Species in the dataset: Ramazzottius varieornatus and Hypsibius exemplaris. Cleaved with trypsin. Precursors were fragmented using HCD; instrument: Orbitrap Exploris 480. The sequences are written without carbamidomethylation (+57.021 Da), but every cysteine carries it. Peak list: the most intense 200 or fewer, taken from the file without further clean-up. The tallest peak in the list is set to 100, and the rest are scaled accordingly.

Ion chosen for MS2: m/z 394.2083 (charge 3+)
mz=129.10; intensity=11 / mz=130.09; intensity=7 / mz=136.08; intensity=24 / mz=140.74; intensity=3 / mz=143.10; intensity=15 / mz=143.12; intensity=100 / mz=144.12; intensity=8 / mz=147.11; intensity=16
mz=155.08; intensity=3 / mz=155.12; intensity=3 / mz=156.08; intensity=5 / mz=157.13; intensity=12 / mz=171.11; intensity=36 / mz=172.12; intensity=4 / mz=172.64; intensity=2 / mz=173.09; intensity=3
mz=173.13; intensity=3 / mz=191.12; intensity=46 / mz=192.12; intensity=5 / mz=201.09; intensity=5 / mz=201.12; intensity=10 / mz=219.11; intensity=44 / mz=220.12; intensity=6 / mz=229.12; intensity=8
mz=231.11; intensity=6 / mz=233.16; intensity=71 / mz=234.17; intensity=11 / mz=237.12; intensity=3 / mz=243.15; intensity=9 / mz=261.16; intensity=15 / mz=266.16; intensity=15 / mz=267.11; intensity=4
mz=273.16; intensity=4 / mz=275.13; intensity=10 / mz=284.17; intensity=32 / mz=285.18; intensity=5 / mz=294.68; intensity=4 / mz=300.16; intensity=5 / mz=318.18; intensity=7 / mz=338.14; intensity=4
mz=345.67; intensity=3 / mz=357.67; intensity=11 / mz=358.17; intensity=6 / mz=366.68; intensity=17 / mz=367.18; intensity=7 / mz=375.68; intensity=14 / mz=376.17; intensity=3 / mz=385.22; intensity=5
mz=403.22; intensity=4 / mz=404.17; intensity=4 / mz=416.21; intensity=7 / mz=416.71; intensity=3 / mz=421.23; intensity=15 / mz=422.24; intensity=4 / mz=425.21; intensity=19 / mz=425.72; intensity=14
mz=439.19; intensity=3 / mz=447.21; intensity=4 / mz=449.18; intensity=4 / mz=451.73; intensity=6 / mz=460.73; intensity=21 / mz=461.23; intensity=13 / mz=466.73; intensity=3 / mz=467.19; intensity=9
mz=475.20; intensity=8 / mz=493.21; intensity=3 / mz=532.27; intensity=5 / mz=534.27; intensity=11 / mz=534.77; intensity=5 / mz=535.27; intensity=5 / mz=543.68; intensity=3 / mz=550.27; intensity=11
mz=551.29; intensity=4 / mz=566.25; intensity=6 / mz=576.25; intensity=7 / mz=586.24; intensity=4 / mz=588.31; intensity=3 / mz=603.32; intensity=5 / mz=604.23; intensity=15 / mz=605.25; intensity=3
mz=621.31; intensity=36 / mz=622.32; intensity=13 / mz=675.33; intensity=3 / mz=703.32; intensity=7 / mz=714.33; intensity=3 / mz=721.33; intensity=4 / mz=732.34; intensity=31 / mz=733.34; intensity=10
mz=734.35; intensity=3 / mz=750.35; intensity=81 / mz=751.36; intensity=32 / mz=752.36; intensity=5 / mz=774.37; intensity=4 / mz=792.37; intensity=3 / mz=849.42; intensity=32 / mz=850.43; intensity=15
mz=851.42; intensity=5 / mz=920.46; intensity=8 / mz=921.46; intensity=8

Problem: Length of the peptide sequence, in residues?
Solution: A total of 10 residues.

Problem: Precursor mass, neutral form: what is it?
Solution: It is 1179.603 Da, since (m/z − 1.00728) × 3 gives that value.

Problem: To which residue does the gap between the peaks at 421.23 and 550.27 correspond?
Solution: Between the peaks lies a gap of 129.04, matching glutamate (E), for which the residue mass is 129.04.

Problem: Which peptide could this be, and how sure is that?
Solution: LFAVEAEHHK
Match probability: 0.99

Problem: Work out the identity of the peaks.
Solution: y1-H2O at 129.10, y1-NH3 at 130.09, int. AV-CO at 143.12, int. AV-CO isotope at 144.12, y1 at 147.11, int. AV at 171.11, int. AV isotope at 172.12, int. EA-CO at 173.09, int. FA-CO at 191.12, int. FA-CO isotope at 192.12, int. EA at 201.09, int. VE-CO at 201.12, int. FA at 219.11, int. FA isotope at 220.12, int. VE at 229.12, a2 at 233.16, a2 isotope at 234.17, b2-H2O at 243.15, b2 at 261.16, y2-H2O at 266.16, int. EH at 267.11, int. HH at 275.13, y2 at 284.17, int. AVE at 300.16, int. FAV at 318.18, int. AEH at 338.14, y6-H2O^2+ at 366.68, y6-H2O^2+ isotope at 367.18, y6^2+ at 375.68, y3-H2O at 403.22, int. EHH at 404.17, y7-H2O^2+ at 416.21, y7-H2O^2+ isotope at 416.71, y3 at 421.23, y3 isotope at 422.24, y7^2+ at 425.21, y7^2+ isotope at 425.72, y8-H2O^2+ at 451.73, y8^2+ at 460.73, y8^2+ isotope at 461.23, int. EAEH at 467.19, int. AEHH at 475.20, y4-H2O at 532.27, y9^2+ at 534.27, y4 at 550.27, y5 at 621.31, y6-H2O at 732.34, y6-H2O isotope at 733.34, y6-H2O 2nd isotope at 734.35, y6 at 750.35, y6 isotope at 751.36, y6 2nd isotope at 752.36, y7 at 849.42, y7 isotope at 850.43, y8 at 920.46, y8 isotope at 921.46